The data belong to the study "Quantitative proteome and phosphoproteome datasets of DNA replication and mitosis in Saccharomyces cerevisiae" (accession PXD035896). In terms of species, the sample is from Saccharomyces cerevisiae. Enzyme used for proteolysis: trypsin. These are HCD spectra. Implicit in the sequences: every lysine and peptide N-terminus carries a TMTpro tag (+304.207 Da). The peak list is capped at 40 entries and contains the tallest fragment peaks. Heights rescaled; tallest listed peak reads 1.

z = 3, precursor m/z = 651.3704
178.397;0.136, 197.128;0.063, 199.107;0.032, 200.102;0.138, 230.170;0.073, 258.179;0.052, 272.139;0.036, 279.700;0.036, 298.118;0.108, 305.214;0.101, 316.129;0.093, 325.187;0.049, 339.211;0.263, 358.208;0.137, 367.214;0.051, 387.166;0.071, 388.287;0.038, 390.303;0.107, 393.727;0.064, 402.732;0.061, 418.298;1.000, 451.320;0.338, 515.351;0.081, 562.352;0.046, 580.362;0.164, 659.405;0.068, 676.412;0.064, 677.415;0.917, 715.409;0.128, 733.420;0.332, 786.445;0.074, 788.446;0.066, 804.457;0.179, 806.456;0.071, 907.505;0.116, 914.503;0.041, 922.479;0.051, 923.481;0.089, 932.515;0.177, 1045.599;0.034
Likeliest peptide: LPW[Dioxidation]AQLTEPEK
Confidence: probable
Modifications: dioxidation on W3 | Matched intensity: 80% | Bonds covered: 10 of 10 | Protein match: Cytochrome c oxidase subunit 5A, mitochondrial (COX5A, P00424) | Position in protein: 59-69 | Taxon: Saccharomyces cerevisiae | Observed mass: 1951.089 Da | Stretches of unproven order: none
Peak identities:
451.320 y(1)
580.362 y(2)
677.415 y(3)
339.211 y(3)^2+
806.456 y(4)
907.505 y(5)
418.298 b(1)
515.351 b(2)
733.420 b(3)
804.457 b(4)
932.515 b(5)
1045.599 b(6)
562.352 y(2)-H2O
659.405 y(3)-H2O
788.446 y(4)-H2O
715.409 b(3)-H2O
786.445 b(4)-H2O
914.503 b(5)-H2O
390.303 a(1)
200.102 int. AQ
316.129 int. PW[Dioxidation]
387.166 int. PW[Dioxidation]A
305.214 intact tag